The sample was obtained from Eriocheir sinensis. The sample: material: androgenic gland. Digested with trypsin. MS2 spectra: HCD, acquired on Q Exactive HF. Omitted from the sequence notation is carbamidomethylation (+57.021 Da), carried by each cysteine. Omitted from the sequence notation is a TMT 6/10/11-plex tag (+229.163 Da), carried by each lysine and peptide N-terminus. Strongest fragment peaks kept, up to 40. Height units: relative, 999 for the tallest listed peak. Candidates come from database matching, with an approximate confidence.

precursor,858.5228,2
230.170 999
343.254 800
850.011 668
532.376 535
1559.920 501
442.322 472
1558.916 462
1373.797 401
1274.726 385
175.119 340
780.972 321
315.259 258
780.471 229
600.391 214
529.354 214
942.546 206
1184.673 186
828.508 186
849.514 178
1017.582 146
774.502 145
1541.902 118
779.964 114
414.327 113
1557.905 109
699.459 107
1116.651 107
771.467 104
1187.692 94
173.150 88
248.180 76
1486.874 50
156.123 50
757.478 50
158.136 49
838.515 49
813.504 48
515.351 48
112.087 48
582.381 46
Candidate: LVSAVNEIEKR (confidence 0.99)
Theoretical neutral mass: 1715.0347 Da
Precursor mass error: -2.1 ppm
Backbone bonds with an ion: 9 of 10
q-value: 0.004
Residues whose order the peaks leave open: I8-E9
Fragment annotation:
  112.087 imm R-NH3
  175.119 y1
  230.170 intact tag
  315.259 a1
  343.254 b1
  414.327 a2
  442.322 b2
  515.351 y2-NH3
  529.354 b3
  532.376 y2
  582.381 b4-H2O
  600.391 b4
  699.459 b5
  757.478 y4-NH3
  771.467 b10^2
  774.502 y4
  813.504 b6
  849.514 parent-H2O^2
  850.011 parent-NH3^2
  942.546 b7
  1017.582 y6
  1116.651 y7
  1184.673 b9
  1187.692 y8
  1274.726 y9
  1373.797 y10